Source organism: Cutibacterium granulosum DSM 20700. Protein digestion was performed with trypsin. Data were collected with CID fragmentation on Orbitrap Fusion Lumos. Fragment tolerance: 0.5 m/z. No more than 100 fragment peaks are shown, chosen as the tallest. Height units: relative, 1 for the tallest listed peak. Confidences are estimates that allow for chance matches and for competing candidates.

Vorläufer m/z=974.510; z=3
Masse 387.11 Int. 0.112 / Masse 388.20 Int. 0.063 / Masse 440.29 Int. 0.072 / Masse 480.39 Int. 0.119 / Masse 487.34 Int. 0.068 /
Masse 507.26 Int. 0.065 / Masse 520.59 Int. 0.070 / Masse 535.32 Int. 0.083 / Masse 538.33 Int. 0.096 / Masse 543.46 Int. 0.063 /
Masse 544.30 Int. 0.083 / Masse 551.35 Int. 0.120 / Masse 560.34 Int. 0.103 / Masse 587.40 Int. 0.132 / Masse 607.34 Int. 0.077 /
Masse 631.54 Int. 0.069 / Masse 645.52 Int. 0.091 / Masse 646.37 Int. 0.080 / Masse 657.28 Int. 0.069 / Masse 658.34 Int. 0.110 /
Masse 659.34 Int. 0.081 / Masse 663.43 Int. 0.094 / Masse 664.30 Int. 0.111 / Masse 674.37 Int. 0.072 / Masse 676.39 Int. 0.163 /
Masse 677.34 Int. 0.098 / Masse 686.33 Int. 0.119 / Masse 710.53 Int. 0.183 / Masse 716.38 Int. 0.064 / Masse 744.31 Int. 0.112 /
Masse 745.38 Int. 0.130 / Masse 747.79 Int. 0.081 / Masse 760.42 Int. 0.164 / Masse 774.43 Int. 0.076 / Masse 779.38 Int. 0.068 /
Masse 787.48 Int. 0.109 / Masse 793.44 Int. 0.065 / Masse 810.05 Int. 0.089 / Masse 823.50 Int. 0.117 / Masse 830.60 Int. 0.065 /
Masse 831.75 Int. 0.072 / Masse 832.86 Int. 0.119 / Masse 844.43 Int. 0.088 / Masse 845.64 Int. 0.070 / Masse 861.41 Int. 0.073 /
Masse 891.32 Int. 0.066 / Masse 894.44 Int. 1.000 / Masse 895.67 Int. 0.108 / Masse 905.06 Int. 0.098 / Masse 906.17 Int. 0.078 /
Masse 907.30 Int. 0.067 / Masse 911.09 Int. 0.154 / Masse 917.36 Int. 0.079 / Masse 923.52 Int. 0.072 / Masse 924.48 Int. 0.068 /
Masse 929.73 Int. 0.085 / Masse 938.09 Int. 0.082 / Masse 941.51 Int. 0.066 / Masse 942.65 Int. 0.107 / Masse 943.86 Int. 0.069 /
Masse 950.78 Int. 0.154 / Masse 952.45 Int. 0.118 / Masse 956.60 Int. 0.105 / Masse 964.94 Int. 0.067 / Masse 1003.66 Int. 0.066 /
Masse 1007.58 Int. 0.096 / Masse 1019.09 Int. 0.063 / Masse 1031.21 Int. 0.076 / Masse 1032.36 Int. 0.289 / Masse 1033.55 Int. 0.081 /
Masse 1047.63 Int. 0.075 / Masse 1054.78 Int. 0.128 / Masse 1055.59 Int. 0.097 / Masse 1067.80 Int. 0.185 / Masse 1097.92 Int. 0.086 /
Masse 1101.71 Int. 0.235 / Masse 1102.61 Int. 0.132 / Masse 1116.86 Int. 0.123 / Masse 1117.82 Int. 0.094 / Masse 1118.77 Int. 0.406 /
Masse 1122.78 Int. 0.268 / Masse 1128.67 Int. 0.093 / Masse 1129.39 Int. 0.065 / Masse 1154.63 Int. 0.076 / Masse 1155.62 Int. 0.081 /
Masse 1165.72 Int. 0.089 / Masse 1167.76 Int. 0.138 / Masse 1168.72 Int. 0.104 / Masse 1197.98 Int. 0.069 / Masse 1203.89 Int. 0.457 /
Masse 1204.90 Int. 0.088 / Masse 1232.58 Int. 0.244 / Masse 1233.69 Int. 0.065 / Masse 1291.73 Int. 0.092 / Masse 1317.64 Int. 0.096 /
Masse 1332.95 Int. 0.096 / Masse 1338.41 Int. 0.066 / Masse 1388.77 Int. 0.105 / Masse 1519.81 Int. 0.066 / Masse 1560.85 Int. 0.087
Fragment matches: y10 = 1101.71, y10^2+ = 551.35, y16^2+ = 832.86, y22^2+ = 1097.92, y24^2+ = 1203.89, b19^2+ = 911.09, b27^2+ = 1317.64, y10 isotope = 1102.61
Match: EEVGTVITSGDGIAHIAGLPSAMANELLR (90%)
Chemical formula: C125H209N35O43S
Explained intensity: 12%
Residues the ladder does not order: E1-T5, V6-I7, T8-I13, A14-L19, P20-L27, L28-R29